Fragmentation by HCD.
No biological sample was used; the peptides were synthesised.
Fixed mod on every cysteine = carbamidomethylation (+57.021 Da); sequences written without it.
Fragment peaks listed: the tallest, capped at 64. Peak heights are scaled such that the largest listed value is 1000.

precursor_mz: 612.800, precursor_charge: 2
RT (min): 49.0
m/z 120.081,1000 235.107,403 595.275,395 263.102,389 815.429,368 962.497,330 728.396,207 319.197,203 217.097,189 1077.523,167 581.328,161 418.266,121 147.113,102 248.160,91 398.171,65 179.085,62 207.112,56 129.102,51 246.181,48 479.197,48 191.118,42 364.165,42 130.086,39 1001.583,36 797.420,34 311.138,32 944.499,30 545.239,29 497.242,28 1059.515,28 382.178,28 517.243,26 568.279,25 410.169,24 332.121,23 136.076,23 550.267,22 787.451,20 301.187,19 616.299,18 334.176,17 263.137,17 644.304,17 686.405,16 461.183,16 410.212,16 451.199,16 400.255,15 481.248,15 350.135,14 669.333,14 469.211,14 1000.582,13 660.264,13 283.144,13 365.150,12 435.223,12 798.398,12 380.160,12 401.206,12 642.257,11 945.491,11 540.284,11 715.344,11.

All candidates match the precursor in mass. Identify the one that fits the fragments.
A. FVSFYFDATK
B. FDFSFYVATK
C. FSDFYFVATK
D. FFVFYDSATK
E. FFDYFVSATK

Result: B, FDFSFYVATK.

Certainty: 0.99
Fragment ions:
147.113,y1 +K
248.160,y2 +T
319.197,y3 +A
418.266,y4 +V
581.328,y5 +Y
728.396,y6 +F
815.429,y7 +S
962.497,y8 +F
1077.523,y9 +D
263.102,b2 +FD
410.169,b3 +F
129.102,y1-H2O
130.086,y1-NH3
301.187,y3-H2O
400.255,y4-H2O
797.420,y7-H2O
798.398,y7-NH3
1059.515,y9-H2O
235.107,a2
382.178,a3
263.137,internal YV
283.144,internal FY-CO
311.138,internal FY
332.121,internal DFS-H2O
334.176,internal YVA
350.135,internal DFS
380.160,internal SFY-H2O
398.171,internal SFY
435.223,internal YVAT
497.242,internal SFYV
545.239,internal FSFY
120.081,immonium F
136.076,immonium Y